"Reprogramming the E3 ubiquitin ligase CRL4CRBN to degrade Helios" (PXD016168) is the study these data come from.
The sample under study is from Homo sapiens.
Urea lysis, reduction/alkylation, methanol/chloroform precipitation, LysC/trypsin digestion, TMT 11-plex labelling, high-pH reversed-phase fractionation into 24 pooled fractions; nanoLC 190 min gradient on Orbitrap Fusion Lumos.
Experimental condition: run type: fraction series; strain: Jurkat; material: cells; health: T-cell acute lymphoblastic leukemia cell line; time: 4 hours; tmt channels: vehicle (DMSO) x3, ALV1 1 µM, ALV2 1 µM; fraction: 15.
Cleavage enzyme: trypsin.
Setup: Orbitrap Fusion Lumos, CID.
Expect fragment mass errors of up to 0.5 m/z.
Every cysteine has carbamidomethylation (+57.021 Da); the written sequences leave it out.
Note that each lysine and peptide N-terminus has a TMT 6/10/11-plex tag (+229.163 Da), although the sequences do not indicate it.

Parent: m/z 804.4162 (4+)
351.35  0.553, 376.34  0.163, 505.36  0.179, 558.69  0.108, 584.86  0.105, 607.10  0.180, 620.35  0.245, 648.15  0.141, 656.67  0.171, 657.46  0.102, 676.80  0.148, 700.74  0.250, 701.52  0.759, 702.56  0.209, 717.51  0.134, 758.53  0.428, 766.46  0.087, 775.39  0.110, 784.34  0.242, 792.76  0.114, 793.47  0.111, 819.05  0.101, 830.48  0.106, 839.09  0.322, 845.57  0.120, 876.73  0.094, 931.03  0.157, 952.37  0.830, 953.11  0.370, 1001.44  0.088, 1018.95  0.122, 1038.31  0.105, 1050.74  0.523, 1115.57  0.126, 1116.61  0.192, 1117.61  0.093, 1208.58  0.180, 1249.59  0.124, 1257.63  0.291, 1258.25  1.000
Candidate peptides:
- ETEQINGNPVPDEN[Deamidated]GHIPGWVPVEK 0.40
- ETEQIN[Deamidated]GNPVPDENGHIPGWVPVEK 0.30
- ETEQINGN[Deamidated]PVPDENGHIPGWVPVEK 0.05
Localization is not certain.
Explained peaks, taking the likeliest candidate:
351.35  0.553 <y4++>, 376.34  0.163 <y1>, 505.36  0.179 <y2>, 558.69  0.108 <n/a>, 584.86  0.105 <n/a>, 607.10  0.180 <n/a>, 620.35  0.245 <n/a>, 648.15  0.141 <n/a>, 656.67  0.171 <n/a>, 657.46  0.102 <n/a>, 676.80  0.148 <n/a>, 700.74  0.250 <n/a>, 701.52  0.759 <y4>, 702.56  0.209 <y4 isotope>, 717.51  0.134 <b4>, 758.53  0.428 <n/a>, 766.46  0.087 <n/a>, 775.39  0.110 <n/a>, 784.34  0.242 <n/a>, 792.76  0.114 <n/a>, 793.47  0.111 <n/a>, 819.05  0.101 <n/a>, 830.48  0.106 <b5>, 839.09  0.322 <n/a>, 845.57  0.120 <n/a>, 876.73  0.094 <n/a>, 931.03  0.157 <n/a>, 952.37  0.830 <y15++>, 953.11  0.370 <n/a>, 1001.44  0.088 <n/a>, 1018.95  0.122 <n/a>, 1038.31  0.105 <b17++>, 1050.74  0.523 <y17++>, 1115.57  0.126 <b8>, 1116.61  0.192 <n/a>, 1117.61  0.093 <n/a>, 1208.58  0.180 <n/a>, 1249.59  0.124 <n/a>, 1257.63  0.291 <b21++>, 1258.25  1.000 <n/a>